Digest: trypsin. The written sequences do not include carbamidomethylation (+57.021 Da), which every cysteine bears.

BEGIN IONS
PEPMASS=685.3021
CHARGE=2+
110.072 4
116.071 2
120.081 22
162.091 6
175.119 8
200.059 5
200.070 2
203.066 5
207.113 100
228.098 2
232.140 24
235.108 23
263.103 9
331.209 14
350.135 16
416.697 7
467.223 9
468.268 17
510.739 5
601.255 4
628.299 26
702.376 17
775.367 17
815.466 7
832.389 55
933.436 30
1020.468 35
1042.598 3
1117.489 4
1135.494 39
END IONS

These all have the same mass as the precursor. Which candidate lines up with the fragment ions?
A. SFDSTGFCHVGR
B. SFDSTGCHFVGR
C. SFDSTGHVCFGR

SFDSTGFCHVGR, candidate A.

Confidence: 0.99
Peak identities: 207.113 (a2), 832.389 (y7), 1135.494 (y10), 1020.468 (y9), 933.436 (y8), 628.299 (y5), 232.140 (y2), 235.108 (b2), 120.081 (imm(F)), 775.367 (y6), 468.268 (y4), 350.135 (b3), 331.209 (y3), 263.103 (FD internal), 467.223 (y8^2+), 175.119 (y1), 416.697 (y7^2+), 510.739 (y9^2+), 203.066 (DS internal), 110.072 (imm(H)), 1117.489 (y10-18)